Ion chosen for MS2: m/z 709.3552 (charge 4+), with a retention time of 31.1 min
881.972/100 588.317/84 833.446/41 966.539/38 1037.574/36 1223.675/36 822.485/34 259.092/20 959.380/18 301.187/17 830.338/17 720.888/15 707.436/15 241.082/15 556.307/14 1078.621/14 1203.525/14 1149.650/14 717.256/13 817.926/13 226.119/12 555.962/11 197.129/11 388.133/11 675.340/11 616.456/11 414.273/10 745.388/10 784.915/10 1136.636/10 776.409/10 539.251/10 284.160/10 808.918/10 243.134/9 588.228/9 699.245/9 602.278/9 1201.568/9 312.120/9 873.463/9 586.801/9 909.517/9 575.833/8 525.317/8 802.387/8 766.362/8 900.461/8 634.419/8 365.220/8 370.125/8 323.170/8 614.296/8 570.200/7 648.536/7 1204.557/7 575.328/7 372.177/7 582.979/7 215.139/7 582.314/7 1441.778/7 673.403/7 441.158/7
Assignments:
ion	m/z
y17(2+)	881.972
y17(3+)	588.317
y16(2+)	833.446
EE internal	259.092
b8	959.380
b7	830.338
y14(2+)	720.888
y6	707.436
EE-H2O internal	241.082
y11	1078.621
y12	1149.650
b6	717.256
PQ internal	226.119
y16(3+)	555.962
PV internal	197.129
EEE internal	388.133
y4	414.273
y15(2+)	784.915
y15-NH3(2+)	776.409
EL internal	243.134
b6-H2O	699.245
b3-H2O	312.120
y17-NH3(2+)	873.463
y12(2+) 13C	575.833
EEE-H2O internal	370.125
PPQ internal	323.170
PPQYQ internal	614.296
b5-H2O	570.200
y12(2+)	575.328
EEL internal	372.177
EL-CO internal	215.139
b4-H2O	441.158
Best candidate: EAEEEELEIPPQYQAGGSGIHRPVAK (prob. 0.85)
Mods: none
Molecular formula: C123H192N34O43
Calculated monoisotopic mass: 2833.3883 Da
Error: +1.2 ppm
Cleavages seen: 11 of 25
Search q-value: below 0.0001
From protein: RRP12-like protein (RRP12, Q5JTH9)
Position in protein: 1200-1225
Organism: Homo sapiens
Precursor neutral mass: 2833.392 Da
Order not shown by the fragments: E1-E6, Y13-Q14, G16-I20, H21-R22, P23-K26

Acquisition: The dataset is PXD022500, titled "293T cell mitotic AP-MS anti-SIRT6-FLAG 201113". Source organism: Homo sapiens. Sample conditions: strain: HEK293T; material: cells; treatment: paclitaxel (mitotic arrest); time: mitosis; medium: DMEM with 10% fetal bovine serum; extract: anti-FLAG immunoprecipitation, in-gel digest. Protease: trypsin. The fragmentation method was HCD, and the measurements were made on Q Exactive HF.